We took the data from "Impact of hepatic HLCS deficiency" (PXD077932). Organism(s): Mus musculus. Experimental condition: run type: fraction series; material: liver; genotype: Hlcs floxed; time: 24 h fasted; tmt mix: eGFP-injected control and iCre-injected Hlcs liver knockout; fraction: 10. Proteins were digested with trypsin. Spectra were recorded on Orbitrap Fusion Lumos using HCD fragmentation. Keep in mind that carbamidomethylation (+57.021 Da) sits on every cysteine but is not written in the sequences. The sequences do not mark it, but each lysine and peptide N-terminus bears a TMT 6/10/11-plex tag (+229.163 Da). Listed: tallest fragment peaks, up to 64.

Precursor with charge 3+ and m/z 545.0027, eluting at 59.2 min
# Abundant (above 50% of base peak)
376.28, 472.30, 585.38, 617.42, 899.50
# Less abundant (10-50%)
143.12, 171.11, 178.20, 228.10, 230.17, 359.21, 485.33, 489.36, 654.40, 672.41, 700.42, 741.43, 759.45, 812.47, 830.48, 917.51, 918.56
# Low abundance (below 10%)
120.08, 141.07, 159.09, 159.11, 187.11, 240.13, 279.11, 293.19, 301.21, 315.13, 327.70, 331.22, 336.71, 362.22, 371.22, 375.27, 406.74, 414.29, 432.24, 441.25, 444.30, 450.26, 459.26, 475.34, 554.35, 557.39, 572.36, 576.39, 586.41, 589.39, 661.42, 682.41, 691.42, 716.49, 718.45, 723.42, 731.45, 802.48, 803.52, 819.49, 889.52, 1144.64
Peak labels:
y1 +K: 376.28
y2 +L: 489.36
y4 +AG: 617.42
y5 +V: 716.49
y6 +S: 803.52
b1 +E: 359.21
b2 +I: 472.30
b3 +I: 585.38
b4 +S: 672.41
b5 +S: 759.45
b6 +A: 830.48
b7 +S: 917.51
b10 +VAG: 1144.64
b4-H2O: 654.40
b5-H2O: 741.43
b6-H2O: 812.47
b7-H2O: 899.50
a1: 331.22
a2: 444.30
a3: 557.39
a5: 731.45
a6: 802.48
a7: 889.52
int VA-CO: 143.12
int SV-CO: 159.11
int VA: 171.11
int SV: 187.11
tag ion: 230.17
Candidate sequences:
1) EIISSASVAGLK - very high
Molecular formula: C67[13C]8H131N15[15N]2O22; Calculated monoisotopic mass: 1631.9864 Da; Precursor error: -0.1 ppm; Intensity explained: 76%; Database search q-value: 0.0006; Protein: Cullin-associated NEDD8-dissociated protein 1 (Cand1, Q6ZQ38); Protein positions: 915-926; Protein's organism: Mus musculus; Precursor neutral mass: 1631.986 Da